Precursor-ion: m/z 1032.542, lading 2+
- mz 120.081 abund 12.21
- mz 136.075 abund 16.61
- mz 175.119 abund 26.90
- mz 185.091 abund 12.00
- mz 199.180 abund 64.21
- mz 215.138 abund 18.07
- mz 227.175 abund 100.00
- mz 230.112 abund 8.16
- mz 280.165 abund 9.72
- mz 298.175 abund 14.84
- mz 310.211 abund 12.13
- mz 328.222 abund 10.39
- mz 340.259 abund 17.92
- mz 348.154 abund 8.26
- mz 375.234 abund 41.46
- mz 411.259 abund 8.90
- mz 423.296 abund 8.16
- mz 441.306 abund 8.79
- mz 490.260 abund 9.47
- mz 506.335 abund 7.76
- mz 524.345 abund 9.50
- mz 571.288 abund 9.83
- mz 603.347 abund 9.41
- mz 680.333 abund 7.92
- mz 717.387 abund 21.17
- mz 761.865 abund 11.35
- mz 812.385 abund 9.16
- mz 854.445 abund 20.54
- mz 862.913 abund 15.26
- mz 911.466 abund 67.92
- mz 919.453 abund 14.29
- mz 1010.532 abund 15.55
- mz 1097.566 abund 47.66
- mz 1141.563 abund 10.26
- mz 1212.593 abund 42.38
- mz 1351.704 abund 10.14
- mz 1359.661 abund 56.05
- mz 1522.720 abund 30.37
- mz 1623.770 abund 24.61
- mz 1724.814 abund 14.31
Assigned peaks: 175.119 is y1+, 375.234 is y3+, 490.260 is y4+, 603.347 is y5+, 717.387 is y6+, 854.445 is y7+, 911.466 is y8+, 1010.532 is y9+, 1097.566 is y10+, 1212.593 is y11+, 1359.661 is y12+, 680.333 is y12++, 1522.720 is y13+, 761.865 is y13++, 1623.770 is y14+, 812.385 is y14++, 1724.814 is y15+, 862.913 is y15++, 919.453 is y16++, 227.175 is b2+, 340.259 is b3+, 441.306 is b4+, 423.296 is b4-H2O+, 524.345 is b5-H2O+, 199.180 is a2+, 215.138 is internal LT, 310.211 is internal LLT-H2O, 328.222 is internal LLT, 120.081 is imm F, 136.075 is imm Y
Leading candidate: LLLTTYFDSVGHNLDTVR
P(correct): 0.99
Mods: none
Calculated monoisotopic mass: 2063.0688 Da
Intensity explained: 88%
Bond coverage: 15 of 17
Precursor neutral mass: 2063.069 Da

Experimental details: Digestion protease: trypsin. Spectra from Q Exactive HF, fragmentation method HCD.